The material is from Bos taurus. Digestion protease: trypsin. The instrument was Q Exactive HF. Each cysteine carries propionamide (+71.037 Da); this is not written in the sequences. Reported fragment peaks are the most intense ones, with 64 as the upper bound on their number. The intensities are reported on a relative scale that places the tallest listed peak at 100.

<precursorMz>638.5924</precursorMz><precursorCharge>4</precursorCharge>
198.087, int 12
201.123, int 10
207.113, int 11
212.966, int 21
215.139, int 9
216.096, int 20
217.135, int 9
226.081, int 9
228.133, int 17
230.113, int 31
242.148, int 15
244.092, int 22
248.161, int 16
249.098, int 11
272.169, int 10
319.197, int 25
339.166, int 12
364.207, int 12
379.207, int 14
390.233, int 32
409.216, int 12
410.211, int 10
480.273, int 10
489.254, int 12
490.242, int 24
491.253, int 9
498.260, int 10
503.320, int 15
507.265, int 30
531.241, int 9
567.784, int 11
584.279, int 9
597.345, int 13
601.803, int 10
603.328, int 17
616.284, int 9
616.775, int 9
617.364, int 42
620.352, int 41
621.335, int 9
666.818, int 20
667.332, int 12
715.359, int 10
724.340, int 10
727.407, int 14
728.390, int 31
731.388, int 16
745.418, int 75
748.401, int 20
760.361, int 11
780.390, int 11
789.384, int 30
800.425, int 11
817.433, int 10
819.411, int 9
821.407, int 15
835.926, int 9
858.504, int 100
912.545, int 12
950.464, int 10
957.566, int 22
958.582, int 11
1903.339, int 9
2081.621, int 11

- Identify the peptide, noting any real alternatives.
  QHLQIQSTQSSLNEVIQNLAATK, probability 0.99

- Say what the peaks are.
  198.087 = internal-QS-H2O, 201.123 = internal-SL, 216.096 = internal-QS, 226.081 = internal-NE-H2O, 228.133 = internal-LN, 230.113 = internal-TQ, 242.148 = internal-LQ, 244.092 = internal-NE, 248.161 = y2, 249.098 = b2-NH3, 319.197 = y3, 364.207 = y7-H2O(2+), 379.207 = b3, 390.233 = y4, 409.216 = b7-H2O(2+), 489.254 = b4-H2O, 490.242 = b4-NH3, 503.320 = y5, 507.265 = b4, 567.784 = b10-NH3(2+), 603.328 = b5-NH3, 617.364 = y6, 620.352 = b5, 727.407 = y7-H2O, 728.390 = y7-NH3, 731.388 = b6-NH3, 745.418 = y7, 748.401 = b6, 789.384 = b14-NH3(2+), 817.433 = b7-H2O, 858.504 = y8, 957.566 = y9

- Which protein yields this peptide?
  Glycine N-acyltransferase (GLYAT, Q2KIR7), residues 99 to 121; it is shared, with other genes numbering 1.

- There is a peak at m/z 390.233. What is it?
  mz=390.233; ion=y4; description=the last 4 residues (AATK), charge 1+

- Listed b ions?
  b3, b4, b5 and b6.